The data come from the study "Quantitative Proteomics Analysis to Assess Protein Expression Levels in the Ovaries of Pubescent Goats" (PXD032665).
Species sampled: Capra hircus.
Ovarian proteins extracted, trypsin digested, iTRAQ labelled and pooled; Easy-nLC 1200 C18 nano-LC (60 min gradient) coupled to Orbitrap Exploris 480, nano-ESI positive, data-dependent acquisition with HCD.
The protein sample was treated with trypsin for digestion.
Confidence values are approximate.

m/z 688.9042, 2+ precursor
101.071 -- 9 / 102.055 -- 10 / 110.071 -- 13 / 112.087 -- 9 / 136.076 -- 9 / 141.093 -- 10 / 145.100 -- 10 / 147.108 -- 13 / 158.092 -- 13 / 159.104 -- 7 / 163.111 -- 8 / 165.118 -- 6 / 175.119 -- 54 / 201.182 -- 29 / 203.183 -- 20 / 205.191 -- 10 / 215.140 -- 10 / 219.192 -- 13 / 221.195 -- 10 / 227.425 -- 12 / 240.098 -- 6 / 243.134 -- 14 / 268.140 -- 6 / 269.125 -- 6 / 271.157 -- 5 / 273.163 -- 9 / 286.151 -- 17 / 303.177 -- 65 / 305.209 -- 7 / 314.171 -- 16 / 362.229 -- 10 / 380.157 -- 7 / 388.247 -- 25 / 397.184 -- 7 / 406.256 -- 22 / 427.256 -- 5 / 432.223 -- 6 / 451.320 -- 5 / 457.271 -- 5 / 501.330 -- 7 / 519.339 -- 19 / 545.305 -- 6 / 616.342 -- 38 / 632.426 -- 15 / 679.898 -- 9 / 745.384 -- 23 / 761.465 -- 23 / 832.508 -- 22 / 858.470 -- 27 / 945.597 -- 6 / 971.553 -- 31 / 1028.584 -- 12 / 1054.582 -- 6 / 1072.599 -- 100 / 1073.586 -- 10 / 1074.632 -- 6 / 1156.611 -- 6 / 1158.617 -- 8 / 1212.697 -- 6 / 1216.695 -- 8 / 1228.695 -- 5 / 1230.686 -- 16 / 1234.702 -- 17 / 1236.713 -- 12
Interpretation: (itraq8)-TLLEALEQR (confidence 0.99)
Mods: an iTRAQ 8-plex tag on the N-terminus | Molecular formula: C53[13C]7H105N16[15N]O19 | Theoretical neutral mass: 1375.7978 Da | Share of listed intensity explained: 50%
Peak assignments: 101.071 imm Q; 102.055 imm E; 112.087 imm R-NH3; 158.092 y1-NH3+; 175.119 y1+; 215.140 internal LE-CO; 243.134 internal LE; 286.151 y2-NH3+; 303.177 y2+; 314.171 internal LEA; 406.256 b1+; 427.256 internal LLEA; 432.223 y3+; 501.330 b2-H2O+; 519.339 b2+; 545.305 y4+; 616.342 y5+; 632.426 b3+; 679.898 precursor-H2O++; 745.384 y6+; 761.465 b4+; 832.508 b5+; 858.470 y7+; 945.597 b6+; 971.553 y8+; 1074.632 b7+